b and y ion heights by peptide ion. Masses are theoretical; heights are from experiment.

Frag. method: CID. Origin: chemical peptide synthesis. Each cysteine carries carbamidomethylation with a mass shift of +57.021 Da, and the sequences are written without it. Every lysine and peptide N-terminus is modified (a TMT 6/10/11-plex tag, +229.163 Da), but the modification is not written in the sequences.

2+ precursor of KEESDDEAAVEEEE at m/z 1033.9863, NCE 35
mz 406.1456 abund 1 (y3) / mz 535.1882 abund 1 (y4) / mz 587.4281 abund 4 (b1) / mz 634.2567 abund 2 (y5) / mz 646.3245 abund 22 (b7(2+))
mz 681.8431 abund 31 (b8(2+)) / mz 705.2938 abund 2 (y6) / mz 716.4707 abund 11 (b2) / mz 717.3616 abund 92 (b9(2+)) / mz 766.8959 abund 72 (b10(2+))
mz 776.3309 abund 3 (y7) / mz 831.4172 abund 55 (b11(2+)) / mz 845.5133 abund 14 (b3) / mz 895.9385 abund 51 (b12(2+)) / mz 905.3735 abund 7 (y8)
mz 932.5453 abund 4 (b4) / mz 960.4597 abund 100 (b13(2+)) / mz 1047.5723 abund 20 (b5) / mz 1135.4274 abund 2 (y10) / mz 1162.5992 abund 31 (b6)
mz 1222.4594 abund 2 (y11) / mz 1291.6418 abund 16 (b7) / mz 1362.6790 abund 12 (b8) / mz 1433.7161 abund 14 (b9) / mz 1532.7844 abund 17 (b10)
mz 1661.8270 abund 2 (b11) / mz 1790.8696 abund 3 (b12)

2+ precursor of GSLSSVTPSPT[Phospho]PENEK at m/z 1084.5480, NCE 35
mz 374.2237 abund 1 (b2) / mz 376.2757 abund 8 (y1) / mz 487.3078 abund 4 (b3) / mz 505.3183 abund 3 (y2) / mz 574.3398 abund 5 (b4)
mz 605.7814 abund 3 (y8(2+)) / mz 619.3613 abund 8 (y3) / mz 654.3077 abund 2 (y9(2+)) / mz 661.3718 abund 10 (b5) / mz 704.8315 abund 1 (y10(2+))
mz 748.4039 abund 1 (y4) / mz 760.4402 abund 20 (b6) / mz 841.3978 abund 2 (y13(2+)) / mz 845.4566 abund 100 (y5) / mz 861.4879 abund 50 (b7)
mz 897.9398 abund 2 (y14(2+)) / mz 958.5406 abund 4 (b8) / mz 1026.4706 abund 70 (y6) / mz 1045.5728 abund 22 (b9) / mz 1123.5234 abund 6 (y7)
mz 1142.6255 abund 2 (b10) / mz 1210.5554 abund 12 (y8) / mz 1307.6082 abund 16 (y9) / mz 1323.6395 abund 2 (b11) / mz 1408.6559 abund 5 (y10)
mz 1507.7242 abund 1 (y11) / mz 1549.7349 abund 3 (b13) / mz 1594.7563 abund 2 (y12) / mz 1663.7777 abund 1 (b14) / mz 1681.7883 abund 2 (y13)
mz 1792.8203 abund 2 (b15)

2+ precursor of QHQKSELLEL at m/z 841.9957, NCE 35
mz 358.2288 abund 5 (b1) / mz 495.2877 abund 4 (b2) / mz 534.3217 abund 3 (b5(2+)) / mz 598.8430 abund 36 (b6(2+)) / mz 623.3463 abund 4 (b3)
mz 655.3851 abund 45 (b7(2+)) / mz 663.3849 abund 2 (y9(2+)) / mz 703.3873 abund 3 (y6) / mz 711.9271 abund 53 (b8(2+)) / mz 776.4484 abund 100 (b9(2+))
mz 980.6042 abund 2 (b4) / mz 1060.6451 abund 4 (y7) / mz 1188.7037 abund 2 (y8) / mz 1325.7626 abund 7 (y9)